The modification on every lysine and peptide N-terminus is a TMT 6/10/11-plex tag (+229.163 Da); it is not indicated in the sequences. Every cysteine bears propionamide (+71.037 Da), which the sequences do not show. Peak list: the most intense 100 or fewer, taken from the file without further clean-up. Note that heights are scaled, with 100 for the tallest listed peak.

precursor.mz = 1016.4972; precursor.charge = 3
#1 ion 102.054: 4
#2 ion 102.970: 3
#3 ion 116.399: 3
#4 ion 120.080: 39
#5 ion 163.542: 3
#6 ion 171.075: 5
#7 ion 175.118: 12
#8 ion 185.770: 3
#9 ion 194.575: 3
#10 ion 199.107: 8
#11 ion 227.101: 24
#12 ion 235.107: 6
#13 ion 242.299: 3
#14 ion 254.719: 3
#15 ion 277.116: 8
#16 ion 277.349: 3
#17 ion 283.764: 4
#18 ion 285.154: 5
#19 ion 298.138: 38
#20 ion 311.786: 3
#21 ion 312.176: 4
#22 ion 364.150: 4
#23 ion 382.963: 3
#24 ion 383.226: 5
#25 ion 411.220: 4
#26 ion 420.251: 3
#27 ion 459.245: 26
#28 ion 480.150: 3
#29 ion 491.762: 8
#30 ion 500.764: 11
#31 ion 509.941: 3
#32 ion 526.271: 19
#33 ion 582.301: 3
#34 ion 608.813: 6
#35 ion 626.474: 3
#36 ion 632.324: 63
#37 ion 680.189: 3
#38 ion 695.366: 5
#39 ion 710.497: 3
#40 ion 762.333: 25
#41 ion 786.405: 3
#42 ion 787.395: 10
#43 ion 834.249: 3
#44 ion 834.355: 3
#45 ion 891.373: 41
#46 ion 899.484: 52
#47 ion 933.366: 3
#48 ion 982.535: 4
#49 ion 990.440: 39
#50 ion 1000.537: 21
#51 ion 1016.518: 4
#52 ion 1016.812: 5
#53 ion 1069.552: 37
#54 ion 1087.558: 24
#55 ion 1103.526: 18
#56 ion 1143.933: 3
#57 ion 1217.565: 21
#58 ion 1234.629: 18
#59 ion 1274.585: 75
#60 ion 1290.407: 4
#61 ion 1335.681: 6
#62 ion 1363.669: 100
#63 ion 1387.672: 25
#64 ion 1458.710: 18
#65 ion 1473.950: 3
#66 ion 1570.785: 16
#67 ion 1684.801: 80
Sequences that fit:
1) ICDPGLTSFEPEALGNLVEGMDFHR (high, 99%)
Modified residues: only the fixed ones
Formula: C131[13C]4H208N33[15N]O42S2
Explained intensity: 83%
Backbone bonds with an ion: 18 of 24
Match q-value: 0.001
Protein match: Calcium/calmodulin-dependent protein kinase type II subunit beta (Camk2b, P28652)
Position in protein: 436-460
Measured neutral mass: 3046.470 Da
Ions assigned:
102.054: imm. E
120.080: imm. F
175.118: y1
199.107: int EP-CO
227.101: int EP
235.107: int SF
277.116: int FE
285.154: int LGN
298.138: int PEA
312.176: y2
364.150: int SFE
411.220: int PEAL
459.245: y3
632.324: b3
762.333: y6
786.405: b5
891.373: y7
899.484: b6
990.440: y8
1000.537: b7
1069.552: b8-H2O
1087.558: b8
1103.526: y9
1217.565: y10
1234.629: b9
1274.585: y11
1335.681: a10
1363.669: b10
1387.672: y12
1458.710: y13
1684.801: y15

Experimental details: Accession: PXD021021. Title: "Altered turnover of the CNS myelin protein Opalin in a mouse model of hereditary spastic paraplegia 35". The sample is from Mus musculus. Sample conditions: material: brain myelin; mixed conditions: wild type and FA2H knockout at 6, 13 and 17 months. Peptides were generated by digestion with trypsin. Data acquired on LTQ Orbitrap Velos. Peaks come from MaxQuant's processed lists, in which most multiply charged fragments are given as 1+.